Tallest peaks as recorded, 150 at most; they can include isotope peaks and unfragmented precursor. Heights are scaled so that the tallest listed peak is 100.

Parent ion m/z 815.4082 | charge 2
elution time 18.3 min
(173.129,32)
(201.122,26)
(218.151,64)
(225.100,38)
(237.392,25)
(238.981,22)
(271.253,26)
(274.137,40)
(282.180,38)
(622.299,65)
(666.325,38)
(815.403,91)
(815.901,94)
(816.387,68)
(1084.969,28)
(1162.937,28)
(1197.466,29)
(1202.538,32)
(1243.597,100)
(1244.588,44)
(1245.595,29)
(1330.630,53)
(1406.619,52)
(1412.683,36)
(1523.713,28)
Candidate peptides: {"ISVSPENSRPETDAK": "90%"}
PTMs: none | Chemical formula: C67H112N20O27 | Theoretical neutral mass: 1628.8006 Da | Matched intensity: 37% | Cleavages seen: 4 of 14
Peak annotations:
a2	173.129
b2	201.122
y2	218.151
b3-H2O	282.180
y11^2+	622.299
y11	1243.597
y12	1330.630
b13	1412.683

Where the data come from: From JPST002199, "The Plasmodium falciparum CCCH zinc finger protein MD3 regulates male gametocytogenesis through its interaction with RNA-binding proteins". Digested with trypsin. The spectra were recorded with HCD fragmentation.